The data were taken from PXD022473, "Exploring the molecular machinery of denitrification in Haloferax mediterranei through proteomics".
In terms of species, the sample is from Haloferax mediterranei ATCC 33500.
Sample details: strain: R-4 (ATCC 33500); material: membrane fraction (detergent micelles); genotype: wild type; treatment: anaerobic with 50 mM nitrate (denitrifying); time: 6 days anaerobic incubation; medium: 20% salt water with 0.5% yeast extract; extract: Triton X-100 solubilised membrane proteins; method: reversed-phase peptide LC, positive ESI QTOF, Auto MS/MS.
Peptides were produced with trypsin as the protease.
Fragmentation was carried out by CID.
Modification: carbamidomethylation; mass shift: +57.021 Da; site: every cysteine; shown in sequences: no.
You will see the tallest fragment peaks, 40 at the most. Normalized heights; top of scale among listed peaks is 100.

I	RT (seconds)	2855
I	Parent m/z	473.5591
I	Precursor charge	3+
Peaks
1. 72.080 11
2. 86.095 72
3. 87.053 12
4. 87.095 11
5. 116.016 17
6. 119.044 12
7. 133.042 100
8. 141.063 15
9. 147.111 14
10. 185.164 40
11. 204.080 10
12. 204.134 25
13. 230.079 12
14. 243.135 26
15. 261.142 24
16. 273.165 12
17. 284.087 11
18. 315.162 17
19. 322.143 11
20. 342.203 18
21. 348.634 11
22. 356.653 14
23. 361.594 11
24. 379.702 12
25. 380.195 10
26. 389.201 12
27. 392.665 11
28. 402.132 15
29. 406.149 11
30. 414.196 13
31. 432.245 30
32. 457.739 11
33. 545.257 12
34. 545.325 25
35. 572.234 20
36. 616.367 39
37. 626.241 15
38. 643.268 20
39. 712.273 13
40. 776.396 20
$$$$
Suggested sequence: NDDGLGACAIVEGK (0.99)
Mods: only the fixed ones | Calculated monoisotopic mass: 1417.6507 Da | Precursor mass error: +3.3 ppm | Explained intensity: 61% | Bond coverage: 9 of 13 | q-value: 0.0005 | From protein: High potential iron-sulfur proteins family profile domain-containing protein (HFX_6278, I3RAZ0) | Position in protein: 99-112 | Species: Haloferax mediterranei
What each peak is:
  147.111 y1
  204.134 y2
  432.245 y4
  545.325 y5
  273.165 y5++
  616.367 y6
  776.396 y7
  230.079 b2
  402.132 b4
  572.234 b6
  643.268 b7
  315.162 y3-H2O
  379.702 y7-H2O++
  380.195 y7-NH3++
  626.241 b7-NH3
  342.203 IVE internal
  72.080 V immonium
  86.095 L/I immonium
  133.042 C(cam) immonium